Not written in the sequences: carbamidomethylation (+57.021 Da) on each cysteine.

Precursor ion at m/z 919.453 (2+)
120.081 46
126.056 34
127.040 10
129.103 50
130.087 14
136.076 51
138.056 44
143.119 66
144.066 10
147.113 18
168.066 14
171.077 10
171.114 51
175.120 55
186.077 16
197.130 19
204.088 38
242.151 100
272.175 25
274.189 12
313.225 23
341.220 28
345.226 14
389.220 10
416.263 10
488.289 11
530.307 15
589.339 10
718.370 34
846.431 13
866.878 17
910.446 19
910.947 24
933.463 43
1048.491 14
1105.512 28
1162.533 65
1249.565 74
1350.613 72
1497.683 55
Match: GLAVFTSGGDSQGMNAAVR, 99%
Mods: none
Share of listed intensity explained: 70%
Cleavages seen: 16 of 18
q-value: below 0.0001
Assignments:
- 242.151: b3+
- 1249.565: y13+
- 1350.613: y14+
- 143.119: a2+
- 1162.533: y12+
- 1497.683: y15+
- 175.120: y1+
- 171.114: b2+
- 120.081: imm. F
- 933.463: y9+
- 718.370: y7+
- 341.220: b4+
- 1105.512: y11+
- 910.947: parent-H2O++ M+1
- 313.225: a4+
- 910.446: parent-H2O++
- 530.307: y5+
- 1048.491: y10+
- 345.226: y3+
- 846.431: y8+
- 274.189: y2+
- 488.289: b5+
- 589.339: b6+
- 416.263: y4+

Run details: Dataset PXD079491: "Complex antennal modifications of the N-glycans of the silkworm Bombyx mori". Derived from Bombyx mori. Protease used: trypsin. Instrument and fragmentation method: Q Exactive HF, HCD.